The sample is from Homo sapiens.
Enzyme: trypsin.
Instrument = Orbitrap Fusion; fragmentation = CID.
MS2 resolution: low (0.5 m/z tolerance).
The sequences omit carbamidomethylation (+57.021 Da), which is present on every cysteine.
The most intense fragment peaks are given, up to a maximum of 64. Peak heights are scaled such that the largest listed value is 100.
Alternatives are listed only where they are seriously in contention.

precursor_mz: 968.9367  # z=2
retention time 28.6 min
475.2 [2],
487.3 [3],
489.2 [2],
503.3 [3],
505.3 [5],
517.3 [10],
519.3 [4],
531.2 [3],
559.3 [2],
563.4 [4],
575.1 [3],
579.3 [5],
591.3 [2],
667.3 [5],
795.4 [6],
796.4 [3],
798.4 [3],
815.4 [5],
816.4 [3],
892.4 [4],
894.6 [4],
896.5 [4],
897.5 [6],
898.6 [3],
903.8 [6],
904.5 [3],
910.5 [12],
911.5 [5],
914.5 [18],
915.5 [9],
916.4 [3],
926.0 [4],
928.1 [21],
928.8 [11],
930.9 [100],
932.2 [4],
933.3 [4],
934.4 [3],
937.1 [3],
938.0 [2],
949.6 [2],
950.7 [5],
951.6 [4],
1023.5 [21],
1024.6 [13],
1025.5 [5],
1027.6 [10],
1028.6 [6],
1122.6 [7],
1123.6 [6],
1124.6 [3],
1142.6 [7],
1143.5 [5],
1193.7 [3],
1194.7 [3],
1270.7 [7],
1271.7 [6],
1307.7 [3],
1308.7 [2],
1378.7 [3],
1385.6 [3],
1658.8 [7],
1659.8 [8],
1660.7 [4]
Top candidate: AEGSDVANAVLDGADCIM(+15.99)L
Est. probability: 0.99
Could also be: none in contention
Modifications: oxidation on M18 | Monoisotopic mass: 1935.8554 Da | Error: +1.8 ppm | Backbone bonds with an ion: 10 of 18 | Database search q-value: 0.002 | Protein match: Pyruvate kinase PKM (PKM, P14618) | Measured neutral mass: 1935.859 Da | Cleavage: one end was not made by the enzyme
Assignments:
475.2 [2] "?",
487.3 [3] "?",
489.2 [2] "?",
503.3 [3] "?",
505.3 [5] "?",
517.3 [10] "?",
519.3 [4] "?",
531.2 [3] "a6",
559.3 [2] "b6",
563.4 [4] "?",
575.1 [3] "?",
579.3 [5] "?",
591.3 [2] "?",
667.3 [5] "y5",
795.4 [6] "y7",
796.4 [3] "y7 iso1",
798.4 [3] "b9-17",
815.4 [5] "b9",
816.4 [3] "b9 iso1",
892.4 [4] "y8-18",
894.6 [4] "?",
896.5 [4] "b10-18",
897.5 [6] "b10-17",
898.6 [3] "b10-17 iso1",
903.8 [6] "?",
904.5 [3] "?",
910.5 [12] "y8",
911.5 [5] "y8 iso1",
914.5 [18] "b10",
915.5 [9] "b10 iso1",
916.4 [3] "?",
926.0 [4] "?",
928.1 [21] "?",
928.8 [11] "?",
930.9 [100] "?",
932.2 [4] "?",
933.3 [4] "?",
934.4 [3] "?",
937.1 [3] "?",
938.0 [2] "?",
949.6 [2] "?",
950.7 [5] "?",
951.6 [4] "?",
1023.5 [21] "y9",
1024.6 [13] "y9 iso1",
1025.5 [5] "?",
1027.6 [10] "b11",
1028.6 [6] "b11 iso1",
1122.6 [7] "y10",
1123.6 [6] "?",
1124.6 [3] "?",
1142.6 [7] "b12",
1143.5 [5] "b12 iso1",
1193.7 [3] "y11",
1194.7 [3] "y11 iso1",
1270.7 [7] "b14",
1271.7 [6] "b14 iso1",
1307.7 [3] "y12",
1308.7 [2] "y12 iso1",
1378.7 [3] "y13",
1385.6 [3] "b15",
1658.8 [7] "b17",
1659.8 [8] "b17 iso1",
1660.7 [4] "?"